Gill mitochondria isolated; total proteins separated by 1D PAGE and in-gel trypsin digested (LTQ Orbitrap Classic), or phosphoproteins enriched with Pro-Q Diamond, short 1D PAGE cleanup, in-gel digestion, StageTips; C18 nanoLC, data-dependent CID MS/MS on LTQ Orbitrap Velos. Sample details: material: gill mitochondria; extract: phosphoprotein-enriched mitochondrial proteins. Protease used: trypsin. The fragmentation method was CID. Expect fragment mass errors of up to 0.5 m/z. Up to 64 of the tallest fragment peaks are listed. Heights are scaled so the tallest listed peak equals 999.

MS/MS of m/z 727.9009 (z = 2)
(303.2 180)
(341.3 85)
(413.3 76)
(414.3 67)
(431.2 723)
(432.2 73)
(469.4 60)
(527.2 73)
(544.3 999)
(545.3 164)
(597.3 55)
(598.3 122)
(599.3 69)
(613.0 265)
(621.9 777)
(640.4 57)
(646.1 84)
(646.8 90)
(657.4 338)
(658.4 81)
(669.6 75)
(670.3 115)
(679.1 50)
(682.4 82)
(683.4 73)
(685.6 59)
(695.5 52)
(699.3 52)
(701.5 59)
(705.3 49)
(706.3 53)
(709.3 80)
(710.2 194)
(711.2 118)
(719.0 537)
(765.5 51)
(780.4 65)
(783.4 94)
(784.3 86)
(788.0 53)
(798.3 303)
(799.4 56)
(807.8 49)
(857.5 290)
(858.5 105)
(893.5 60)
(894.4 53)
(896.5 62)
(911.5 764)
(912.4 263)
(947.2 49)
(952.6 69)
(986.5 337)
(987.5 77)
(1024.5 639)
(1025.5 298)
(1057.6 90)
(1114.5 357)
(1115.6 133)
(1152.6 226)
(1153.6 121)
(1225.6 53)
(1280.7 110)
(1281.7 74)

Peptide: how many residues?
Residue count: 13.

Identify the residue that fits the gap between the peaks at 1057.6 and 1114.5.
It works out to 56.9, which fits glycine (G) (residue mass 57.0).

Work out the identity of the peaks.
303.2 (y2 +QR), 431.2 (y3 +Q), 544.3 (y4 +L), 657.4 (y5 +I), 857.5 (y7 +EA), 986.5 (y8 +E), 1057.6 (y9 +A), 1114.5 (y10 +G), 621.9 (y11++ +Q), 341.3 (b3 +VLQ), 469.4 (b5 +GA), 598.3 (b6 +E), 798.3 (b8 +EA), 911.5 (b9 +I), 1024.5 (b10 +L), 1152.6 (b11 +Q), 1280.7 (b12 +Q), 527.2 (y4-NH3), 640.4 (y5-NH3), 1225.6 (y11-NH3), 613.0 (y11-H2O++), 709.3 (b7-H2O), 710.2 (b7-NH3), 780.4 (b8-H2O), 893.5 (b9-H2O), 699.3 (a7), 719.0 (precursor-H2O++), 432.2 (y3 isotope), 545.3 (y4 isotope), 658.4 (y5 isotope), 711.2 (b7-NH3 isotope), 799.4 (b8 isotope), 858.5 (y7 isotope), 912.4 (b9 isotope), 987.5 (y8 isotope), 1025.5 (b10 isotope), 1115.6 (y10 isotope), 1153.6 (b11 isotope), 1281.7 (b12 isotope)

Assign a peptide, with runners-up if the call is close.
VLQGAEEAILQQR
Estimated confidence: near certain, 99%

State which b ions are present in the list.
b3, b5, b6, b8, b9, b10, b11 and b12.

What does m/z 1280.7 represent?
The annotation at m/z 1280.7 is b12, which stands for the first 12 residues (VLQGAEEAILQQ), charge 1+.